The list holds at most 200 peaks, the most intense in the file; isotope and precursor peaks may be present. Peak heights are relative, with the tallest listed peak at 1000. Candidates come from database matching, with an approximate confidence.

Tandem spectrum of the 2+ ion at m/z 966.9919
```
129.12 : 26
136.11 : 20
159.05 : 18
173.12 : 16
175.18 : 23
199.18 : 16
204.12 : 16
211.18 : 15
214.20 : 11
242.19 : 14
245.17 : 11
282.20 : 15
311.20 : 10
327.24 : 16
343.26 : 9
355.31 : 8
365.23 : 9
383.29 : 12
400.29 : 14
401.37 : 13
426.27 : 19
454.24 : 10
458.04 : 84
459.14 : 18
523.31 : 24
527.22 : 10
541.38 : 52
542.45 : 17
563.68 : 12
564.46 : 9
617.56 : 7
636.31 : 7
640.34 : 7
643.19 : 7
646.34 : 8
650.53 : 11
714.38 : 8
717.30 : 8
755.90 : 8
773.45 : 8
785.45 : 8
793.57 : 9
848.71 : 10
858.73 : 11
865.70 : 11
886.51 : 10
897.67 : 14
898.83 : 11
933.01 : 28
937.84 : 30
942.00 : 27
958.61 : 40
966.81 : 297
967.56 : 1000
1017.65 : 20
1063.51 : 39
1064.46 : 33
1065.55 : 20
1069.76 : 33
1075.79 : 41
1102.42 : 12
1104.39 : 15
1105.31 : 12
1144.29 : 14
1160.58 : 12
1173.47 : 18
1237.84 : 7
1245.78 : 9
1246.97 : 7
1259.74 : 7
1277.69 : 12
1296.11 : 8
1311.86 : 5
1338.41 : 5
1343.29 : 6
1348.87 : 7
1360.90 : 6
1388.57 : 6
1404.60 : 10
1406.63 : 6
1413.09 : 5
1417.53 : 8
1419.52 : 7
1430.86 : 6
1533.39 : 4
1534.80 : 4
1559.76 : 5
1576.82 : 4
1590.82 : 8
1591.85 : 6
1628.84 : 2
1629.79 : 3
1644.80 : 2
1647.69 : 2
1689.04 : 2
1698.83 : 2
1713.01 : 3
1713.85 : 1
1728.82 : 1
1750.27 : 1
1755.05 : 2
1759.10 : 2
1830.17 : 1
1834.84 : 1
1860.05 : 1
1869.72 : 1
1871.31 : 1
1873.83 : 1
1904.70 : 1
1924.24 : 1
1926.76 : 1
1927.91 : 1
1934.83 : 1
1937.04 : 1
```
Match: WRGENVSTTEVEAVLSR, probability 0.99
Mods: none
Error: -0.4 ppm
Explained intensity: 6%
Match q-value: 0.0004
Source protein: Long-chain fatty acid transport protein 1 (Slc27a1, Q60714)
Taxon: Mus musculus
Precursor neutral mass: 1931.969 Da
Peak identities: y1 175.18, y2-17 245.17, b2 343.26, b3-17 383.29, b3 400.29, b5 643.19, a6 714.38, y7 773.45, y10 1104.39, y10 isotope 1105.31, b10 1160.58, b11 1259.74, b12 1388.57, y13 1404.60, y15 1590.82, y15 isotope 1591.85

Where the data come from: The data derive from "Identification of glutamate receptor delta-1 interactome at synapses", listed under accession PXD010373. The biological source of the sample is Mus musculus. Experimental condition: strain: Swiss; material: brain synaptic membrane fraction; time: postnatal day 15; extract: immunoprecipitation, on-bead tryptic digest. Enzyme used for proteolysis: trypsin. Fragment spectra were generated by HCD and measured on Orbitrap Fusion Lumos. MS2 resolution: low (0.5 m/z tolerance).